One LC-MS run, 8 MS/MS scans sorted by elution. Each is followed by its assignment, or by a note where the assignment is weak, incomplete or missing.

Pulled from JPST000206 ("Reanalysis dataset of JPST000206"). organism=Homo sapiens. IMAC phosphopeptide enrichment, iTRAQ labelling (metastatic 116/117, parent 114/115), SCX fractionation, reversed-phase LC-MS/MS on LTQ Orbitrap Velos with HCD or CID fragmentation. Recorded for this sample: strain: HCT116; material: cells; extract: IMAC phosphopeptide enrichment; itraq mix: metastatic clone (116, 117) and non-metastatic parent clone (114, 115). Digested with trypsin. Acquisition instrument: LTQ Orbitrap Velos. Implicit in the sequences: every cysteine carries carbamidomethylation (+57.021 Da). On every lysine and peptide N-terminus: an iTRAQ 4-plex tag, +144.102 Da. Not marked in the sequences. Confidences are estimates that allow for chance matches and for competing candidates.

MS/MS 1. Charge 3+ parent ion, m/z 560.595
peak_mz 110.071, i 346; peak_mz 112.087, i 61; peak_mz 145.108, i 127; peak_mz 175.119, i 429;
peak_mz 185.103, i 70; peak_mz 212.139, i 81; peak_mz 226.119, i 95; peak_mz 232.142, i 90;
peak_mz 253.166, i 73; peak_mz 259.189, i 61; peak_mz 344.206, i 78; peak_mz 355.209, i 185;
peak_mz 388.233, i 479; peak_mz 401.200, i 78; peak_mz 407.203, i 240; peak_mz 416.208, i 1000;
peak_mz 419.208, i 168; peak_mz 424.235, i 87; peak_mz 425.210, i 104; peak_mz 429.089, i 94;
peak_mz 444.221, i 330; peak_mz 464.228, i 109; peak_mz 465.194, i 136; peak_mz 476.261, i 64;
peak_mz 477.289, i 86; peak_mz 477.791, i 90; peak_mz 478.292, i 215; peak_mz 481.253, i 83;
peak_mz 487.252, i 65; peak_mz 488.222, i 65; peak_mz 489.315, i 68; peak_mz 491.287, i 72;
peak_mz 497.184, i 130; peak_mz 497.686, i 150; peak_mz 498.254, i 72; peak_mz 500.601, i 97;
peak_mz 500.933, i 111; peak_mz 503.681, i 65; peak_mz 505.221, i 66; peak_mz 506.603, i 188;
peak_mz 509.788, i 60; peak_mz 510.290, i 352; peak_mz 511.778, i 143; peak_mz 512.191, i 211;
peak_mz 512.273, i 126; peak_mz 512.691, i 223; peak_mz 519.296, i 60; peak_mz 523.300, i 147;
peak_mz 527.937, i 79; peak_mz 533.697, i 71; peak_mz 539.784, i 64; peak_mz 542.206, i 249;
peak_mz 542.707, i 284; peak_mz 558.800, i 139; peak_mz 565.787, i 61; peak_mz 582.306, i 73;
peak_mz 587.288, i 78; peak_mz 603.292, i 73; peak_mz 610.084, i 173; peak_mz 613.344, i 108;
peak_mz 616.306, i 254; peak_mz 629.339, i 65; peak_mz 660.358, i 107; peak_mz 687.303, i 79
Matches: no reliable match

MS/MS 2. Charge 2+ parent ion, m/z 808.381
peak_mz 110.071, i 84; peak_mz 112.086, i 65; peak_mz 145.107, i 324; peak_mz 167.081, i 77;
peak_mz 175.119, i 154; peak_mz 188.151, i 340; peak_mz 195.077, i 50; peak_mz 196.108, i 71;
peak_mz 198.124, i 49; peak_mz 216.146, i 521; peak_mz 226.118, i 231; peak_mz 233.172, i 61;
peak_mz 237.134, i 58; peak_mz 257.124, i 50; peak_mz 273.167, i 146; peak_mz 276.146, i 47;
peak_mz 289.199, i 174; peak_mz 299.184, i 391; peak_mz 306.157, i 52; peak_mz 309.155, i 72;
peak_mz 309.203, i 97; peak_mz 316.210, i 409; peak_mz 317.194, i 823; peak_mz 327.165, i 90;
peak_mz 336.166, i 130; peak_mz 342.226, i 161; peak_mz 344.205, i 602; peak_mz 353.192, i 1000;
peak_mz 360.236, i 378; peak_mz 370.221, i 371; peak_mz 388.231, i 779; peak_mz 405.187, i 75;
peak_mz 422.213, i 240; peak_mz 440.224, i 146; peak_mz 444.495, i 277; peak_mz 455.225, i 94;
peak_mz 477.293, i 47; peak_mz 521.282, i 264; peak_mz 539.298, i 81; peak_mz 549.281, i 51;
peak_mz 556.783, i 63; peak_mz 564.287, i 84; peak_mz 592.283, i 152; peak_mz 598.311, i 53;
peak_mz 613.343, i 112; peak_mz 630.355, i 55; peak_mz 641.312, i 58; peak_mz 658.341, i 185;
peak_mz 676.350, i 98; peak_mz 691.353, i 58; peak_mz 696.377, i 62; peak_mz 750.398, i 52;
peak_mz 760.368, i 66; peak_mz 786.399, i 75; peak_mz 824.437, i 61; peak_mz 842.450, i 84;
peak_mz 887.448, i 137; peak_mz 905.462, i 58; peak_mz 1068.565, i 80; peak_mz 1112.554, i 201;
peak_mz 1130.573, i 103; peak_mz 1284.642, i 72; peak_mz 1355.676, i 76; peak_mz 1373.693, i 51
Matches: unknown

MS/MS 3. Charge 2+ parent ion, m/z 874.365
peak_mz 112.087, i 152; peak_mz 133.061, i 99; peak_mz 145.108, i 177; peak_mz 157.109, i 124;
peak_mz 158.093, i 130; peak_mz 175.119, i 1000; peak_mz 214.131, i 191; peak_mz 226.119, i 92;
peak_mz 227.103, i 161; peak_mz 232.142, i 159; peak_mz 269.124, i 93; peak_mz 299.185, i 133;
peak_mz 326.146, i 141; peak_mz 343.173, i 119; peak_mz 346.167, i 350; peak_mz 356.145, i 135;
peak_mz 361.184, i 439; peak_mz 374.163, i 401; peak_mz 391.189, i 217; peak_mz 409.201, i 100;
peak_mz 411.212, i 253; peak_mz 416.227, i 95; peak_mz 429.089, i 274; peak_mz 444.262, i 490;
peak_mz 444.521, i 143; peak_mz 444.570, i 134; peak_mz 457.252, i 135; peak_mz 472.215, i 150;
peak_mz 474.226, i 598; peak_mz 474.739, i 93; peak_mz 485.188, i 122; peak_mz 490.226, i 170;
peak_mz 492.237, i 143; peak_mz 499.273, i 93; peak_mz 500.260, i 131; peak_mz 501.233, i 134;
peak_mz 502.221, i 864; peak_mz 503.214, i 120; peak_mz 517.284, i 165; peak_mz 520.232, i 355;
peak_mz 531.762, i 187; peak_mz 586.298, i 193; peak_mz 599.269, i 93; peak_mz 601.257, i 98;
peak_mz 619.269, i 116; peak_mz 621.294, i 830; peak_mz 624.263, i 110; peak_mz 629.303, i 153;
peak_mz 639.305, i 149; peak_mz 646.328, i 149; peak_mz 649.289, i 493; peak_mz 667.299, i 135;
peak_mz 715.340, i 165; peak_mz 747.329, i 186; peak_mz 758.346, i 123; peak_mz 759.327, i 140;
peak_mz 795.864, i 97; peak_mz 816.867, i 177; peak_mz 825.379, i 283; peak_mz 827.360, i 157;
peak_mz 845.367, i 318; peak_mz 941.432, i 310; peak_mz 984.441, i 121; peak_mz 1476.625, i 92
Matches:
1. S(+79.97)CQFPEEERGER, secure
Modifications: phosphorylation on S1
Chemical formula: C65[13C]3H107N21[15N]O28PS
Labelled peaks: 175.12 is y1 | 502.22 is b3-H3PO4 | 649.29 is b4-H3PO4 | 361.18 is y3 | 374.16 is b2-H3PO4 | 825.38 is parent-H3PO4++ | 145.11 is tag ion | 517.28 is y4 | 629.30 is y5-NH3 | 112.09 is imm(R-NH3) | 472.22 is internal EERG | 646.33 is y5 | 492.24 is y8-H2O++ | 356.15 is internal PEE | 501.23 is y8++ | 500.26 is y4-NH3 | 158.09 is y1-NH3 | 157.11 is y1-H2O | 758.35 is y6-NH3 | 485.19 is internal PEEE | 984.44 is y8-NH3 | 503.21 is internal FPEE | 343.17 is y3-H2O | 499.27 is y4-H2O

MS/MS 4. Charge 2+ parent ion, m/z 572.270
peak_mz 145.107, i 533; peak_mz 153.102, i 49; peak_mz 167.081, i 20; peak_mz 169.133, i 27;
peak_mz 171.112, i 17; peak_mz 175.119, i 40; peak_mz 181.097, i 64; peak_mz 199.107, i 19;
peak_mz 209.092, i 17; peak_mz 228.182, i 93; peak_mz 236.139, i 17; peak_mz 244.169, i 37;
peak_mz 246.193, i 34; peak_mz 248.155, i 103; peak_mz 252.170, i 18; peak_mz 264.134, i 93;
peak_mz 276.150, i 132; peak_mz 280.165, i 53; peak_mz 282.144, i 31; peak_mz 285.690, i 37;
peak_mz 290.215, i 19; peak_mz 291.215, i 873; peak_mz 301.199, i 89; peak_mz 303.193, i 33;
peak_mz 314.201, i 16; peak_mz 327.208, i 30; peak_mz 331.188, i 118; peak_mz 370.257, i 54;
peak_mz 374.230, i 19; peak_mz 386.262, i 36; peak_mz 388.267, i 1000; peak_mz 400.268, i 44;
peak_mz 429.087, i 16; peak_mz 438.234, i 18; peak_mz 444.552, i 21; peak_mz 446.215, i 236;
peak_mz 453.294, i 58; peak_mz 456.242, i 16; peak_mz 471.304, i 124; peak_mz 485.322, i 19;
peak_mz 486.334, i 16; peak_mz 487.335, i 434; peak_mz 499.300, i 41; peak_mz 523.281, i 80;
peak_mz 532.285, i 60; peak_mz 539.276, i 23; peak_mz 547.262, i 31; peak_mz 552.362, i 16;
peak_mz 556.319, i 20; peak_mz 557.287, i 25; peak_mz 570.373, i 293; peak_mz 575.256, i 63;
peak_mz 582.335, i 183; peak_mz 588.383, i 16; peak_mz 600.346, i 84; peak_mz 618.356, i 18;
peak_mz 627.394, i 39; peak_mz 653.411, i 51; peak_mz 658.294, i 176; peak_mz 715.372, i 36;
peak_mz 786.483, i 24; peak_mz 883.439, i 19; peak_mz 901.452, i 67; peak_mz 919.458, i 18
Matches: unassigned

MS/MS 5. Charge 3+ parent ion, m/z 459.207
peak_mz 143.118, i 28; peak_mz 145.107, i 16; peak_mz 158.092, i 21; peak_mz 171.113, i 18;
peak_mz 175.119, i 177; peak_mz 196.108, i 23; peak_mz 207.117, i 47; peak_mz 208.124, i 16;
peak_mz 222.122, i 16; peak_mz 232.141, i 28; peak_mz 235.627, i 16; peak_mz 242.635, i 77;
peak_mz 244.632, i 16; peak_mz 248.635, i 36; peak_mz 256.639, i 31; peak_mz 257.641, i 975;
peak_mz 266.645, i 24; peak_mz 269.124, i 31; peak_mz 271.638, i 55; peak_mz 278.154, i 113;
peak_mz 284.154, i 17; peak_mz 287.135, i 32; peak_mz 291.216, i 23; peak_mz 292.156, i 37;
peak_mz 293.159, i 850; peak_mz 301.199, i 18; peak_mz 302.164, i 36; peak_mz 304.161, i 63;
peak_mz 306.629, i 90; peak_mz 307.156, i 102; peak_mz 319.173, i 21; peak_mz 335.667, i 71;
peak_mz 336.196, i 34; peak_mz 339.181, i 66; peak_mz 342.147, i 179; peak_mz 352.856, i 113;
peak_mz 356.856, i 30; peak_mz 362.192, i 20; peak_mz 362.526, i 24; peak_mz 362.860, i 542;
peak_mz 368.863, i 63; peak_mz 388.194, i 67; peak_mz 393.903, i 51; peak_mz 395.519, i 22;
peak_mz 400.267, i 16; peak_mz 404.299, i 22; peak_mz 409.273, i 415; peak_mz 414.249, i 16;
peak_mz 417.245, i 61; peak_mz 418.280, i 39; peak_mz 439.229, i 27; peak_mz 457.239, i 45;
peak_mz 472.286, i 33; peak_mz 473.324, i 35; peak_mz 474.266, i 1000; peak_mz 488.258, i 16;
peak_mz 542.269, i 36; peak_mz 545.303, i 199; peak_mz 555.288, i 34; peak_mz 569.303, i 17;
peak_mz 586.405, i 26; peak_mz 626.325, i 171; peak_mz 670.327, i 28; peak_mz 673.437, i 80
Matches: not identified

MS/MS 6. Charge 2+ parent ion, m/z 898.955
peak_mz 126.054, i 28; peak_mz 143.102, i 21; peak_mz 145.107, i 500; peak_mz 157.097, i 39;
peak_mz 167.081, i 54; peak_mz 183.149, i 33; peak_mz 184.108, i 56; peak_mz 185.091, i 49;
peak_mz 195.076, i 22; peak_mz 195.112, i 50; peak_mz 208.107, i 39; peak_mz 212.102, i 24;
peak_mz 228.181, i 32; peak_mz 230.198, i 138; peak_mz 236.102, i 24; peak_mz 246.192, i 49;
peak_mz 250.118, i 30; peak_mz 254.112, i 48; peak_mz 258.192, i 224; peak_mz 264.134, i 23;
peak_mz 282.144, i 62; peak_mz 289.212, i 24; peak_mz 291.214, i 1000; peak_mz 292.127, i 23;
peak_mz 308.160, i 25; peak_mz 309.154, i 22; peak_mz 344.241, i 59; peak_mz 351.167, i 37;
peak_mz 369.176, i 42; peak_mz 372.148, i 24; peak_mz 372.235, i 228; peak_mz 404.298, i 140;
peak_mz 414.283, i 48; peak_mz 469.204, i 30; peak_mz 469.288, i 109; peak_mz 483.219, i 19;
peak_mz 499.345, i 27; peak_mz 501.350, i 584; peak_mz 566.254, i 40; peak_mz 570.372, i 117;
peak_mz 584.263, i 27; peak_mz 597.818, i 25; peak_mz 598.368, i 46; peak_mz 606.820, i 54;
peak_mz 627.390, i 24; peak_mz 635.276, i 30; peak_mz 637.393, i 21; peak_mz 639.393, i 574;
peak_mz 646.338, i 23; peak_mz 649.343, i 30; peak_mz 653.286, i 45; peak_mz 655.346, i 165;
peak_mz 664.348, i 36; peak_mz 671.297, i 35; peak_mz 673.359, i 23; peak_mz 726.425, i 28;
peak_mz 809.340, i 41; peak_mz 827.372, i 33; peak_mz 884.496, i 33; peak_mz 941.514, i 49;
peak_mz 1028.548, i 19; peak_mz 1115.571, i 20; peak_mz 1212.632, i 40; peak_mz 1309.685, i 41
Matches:
1. INPPSSGGTSSS(+79.97)PIK, favoured
2. INPPS(+79.97)SGGTSSSPIK, outside chance
3. INPPSSGGTS(+79.97)SSPIK, outside chance
4. INPPSS(+79.97)GGTSSSPIK, outside chance
Labelled peaks for the first candidate: 291.21 is y1 | 501.35 is y3 | 145.11 is tag ion | 372.24 is b2 | 258.19 is b1 | 404.30 is y2 | 230.20 is a1 | 570.37 is y4-H3PO4 | 469.29 is b3 | 282.14 is internal PPS | 344.24 is a2 | 184.11 is internal NP-CO | 167.08 is internal PS-H2O | 195.11 is internal PP | 185.09 is internal PS | 369.18 is internal PPSS | 157.10 is internal PS-CO | 664.35 is y13-H3PO4++ | 212.10 is internal NP | 264.13 is internal PPS-H2O | 309.15 is internal NPP | 483.22 is internal PPSSGG

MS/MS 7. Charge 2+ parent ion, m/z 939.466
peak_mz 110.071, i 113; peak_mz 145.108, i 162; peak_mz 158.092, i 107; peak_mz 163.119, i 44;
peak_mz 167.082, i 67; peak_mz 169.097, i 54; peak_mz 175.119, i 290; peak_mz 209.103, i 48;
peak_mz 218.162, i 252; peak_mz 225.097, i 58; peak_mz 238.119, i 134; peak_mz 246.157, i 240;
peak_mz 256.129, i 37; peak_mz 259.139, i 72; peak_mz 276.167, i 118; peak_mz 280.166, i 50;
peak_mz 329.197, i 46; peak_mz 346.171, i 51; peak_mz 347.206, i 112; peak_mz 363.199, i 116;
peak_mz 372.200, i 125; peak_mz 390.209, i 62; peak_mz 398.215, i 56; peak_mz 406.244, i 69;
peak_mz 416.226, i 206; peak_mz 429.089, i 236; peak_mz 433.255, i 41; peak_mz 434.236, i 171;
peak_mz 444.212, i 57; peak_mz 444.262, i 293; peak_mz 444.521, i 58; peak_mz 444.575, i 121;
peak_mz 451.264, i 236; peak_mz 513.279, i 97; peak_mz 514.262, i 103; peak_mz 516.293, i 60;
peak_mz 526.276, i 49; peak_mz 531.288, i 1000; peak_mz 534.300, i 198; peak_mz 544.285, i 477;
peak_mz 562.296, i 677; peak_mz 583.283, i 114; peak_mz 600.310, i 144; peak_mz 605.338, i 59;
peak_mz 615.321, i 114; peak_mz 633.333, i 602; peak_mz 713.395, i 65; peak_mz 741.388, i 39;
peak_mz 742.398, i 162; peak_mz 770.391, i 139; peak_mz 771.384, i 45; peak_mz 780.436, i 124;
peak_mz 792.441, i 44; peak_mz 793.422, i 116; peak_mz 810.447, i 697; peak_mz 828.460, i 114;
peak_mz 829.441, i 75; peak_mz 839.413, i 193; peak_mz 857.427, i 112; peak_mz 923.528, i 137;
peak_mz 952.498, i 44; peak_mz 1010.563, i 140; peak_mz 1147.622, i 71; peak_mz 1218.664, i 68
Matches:
1. TTSQAHSLPLS(+79.97)PASTR, secure
Modifications: phosphorylation on S11
Chemical formula: C73[13C]3H129N23[15N]O29P
Labelled peaks: 531.29 is y5 | 810.45 is y8-H3PO4 | 562.30 is b4 | 633.33 is b5 | 544.29 is b4-H2O | 175.12 is y1 | 218.16 is a1 | 246.16 is b1 | 416.23 is b3-H2O | 534.30 is a4 | 839.41 is b7-H2O | 434.24 is b3 | 742.40 is a6 | 145.11 is tag ion | 600.31 is y6-H3PO4 | 1010.56 is y10-H3PO4 | 770.39 is b6 | 923.53 is y9-H3PO4 | 238.12 is internal PAS-H2O | 276.17 is y2 | 363.20 is y3 | 615.32 is b5-H2O | 110.07 is imm(H) | 857.43 is b7 | 347.21 is b2 | 158.09 is y1-NH3 | 514.26 is y5-NH3 | 513.28 is y5-H2O | 829.44 is a7 | 259.14 is y2-NH3 | 1147.62 is y11-H3PO4 | 406.24 is a3 | 1218.66 is y12-H3PO4 | 713.40 is y7-H3PO4 | 605.34 is a5 | 225.10 is internal HS | 169.10 is internal PA | 346.17 is y3-NH3 | 209.10 is internal AH | 329.20 is b2-H2O | 771.38 is b6 M+1 | 952.50 is b8-H2O | 256.13 is internal PAS

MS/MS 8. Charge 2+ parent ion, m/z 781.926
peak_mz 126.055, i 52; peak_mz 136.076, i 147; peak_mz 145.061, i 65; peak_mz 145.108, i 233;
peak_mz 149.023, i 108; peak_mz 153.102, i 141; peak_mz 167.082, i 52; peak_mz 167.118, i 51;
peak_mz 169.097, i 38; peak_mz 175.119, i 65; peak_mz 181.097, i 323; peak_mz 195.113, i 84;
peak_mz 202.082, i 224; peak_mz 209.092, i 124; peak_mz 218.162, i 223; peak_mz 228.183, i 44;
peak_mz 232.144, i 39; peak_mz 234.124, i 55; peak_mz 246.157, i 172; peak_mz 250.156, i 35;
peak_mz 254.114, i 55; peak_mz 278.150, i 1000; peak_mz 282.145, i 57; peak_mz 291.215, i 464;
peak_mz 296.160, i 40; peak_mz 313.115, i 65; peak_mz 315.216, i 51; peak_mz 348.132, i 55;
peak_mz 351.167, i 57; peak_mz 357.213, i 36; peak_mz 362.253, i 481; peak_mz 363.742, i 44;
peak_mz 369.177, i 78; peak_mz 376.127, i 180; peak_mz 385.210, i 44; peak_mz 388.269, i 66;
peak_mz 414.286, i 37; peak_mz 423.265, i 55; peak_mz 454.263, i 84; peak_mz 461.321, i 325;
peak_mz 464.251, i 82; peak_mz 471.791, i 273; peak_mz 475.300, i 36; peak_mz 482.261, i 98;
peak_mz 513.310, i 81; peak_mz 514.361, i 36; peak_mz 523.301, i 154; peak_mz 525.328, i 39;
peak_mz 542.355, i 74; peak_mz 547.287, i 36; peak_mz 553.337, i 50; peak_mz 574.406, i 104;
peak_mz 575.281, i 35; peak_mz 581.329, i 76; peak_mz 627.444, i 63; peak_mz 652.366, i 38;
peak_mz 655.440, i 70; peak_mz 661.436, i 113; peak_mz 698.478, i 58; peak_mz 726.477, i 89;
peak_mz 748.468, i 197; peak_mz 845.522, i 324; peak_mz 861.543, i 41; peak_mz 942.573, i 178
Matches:
1. TPPT(+79.97)PPSSIVAK, secure
Modifications: phosphorylation on T4
Chemical formula: C62[13C]6H116N15[15N]2O22P
Labelled peaks: 362.25 is y2 | 291.22 is y1 | 461.32 is y3 | 845.52 is y7 | 471.79 is y8++ | 145.11 is tag ion | 218.16 is a1 | 748.47 is y6 | 376.13 is internal PPT(+79.97) | 942.57 is y8 | 246.16 is b1 | 523.30 is b4-H3PO4 | 661.44 is y5 | 574.41 is y4 | 482.26 is internal PPSSI | 195.11 is internal PP | 513.31 is y9-H3PO4++ | 369.18 is internal PPSS | 581.33 is internal PPSSIV | 282.15 is internal PPS | 423.27 is y7++ | 315.22 is a2 | 167.12 is internal PP-CO | 385.21 is internal PSSI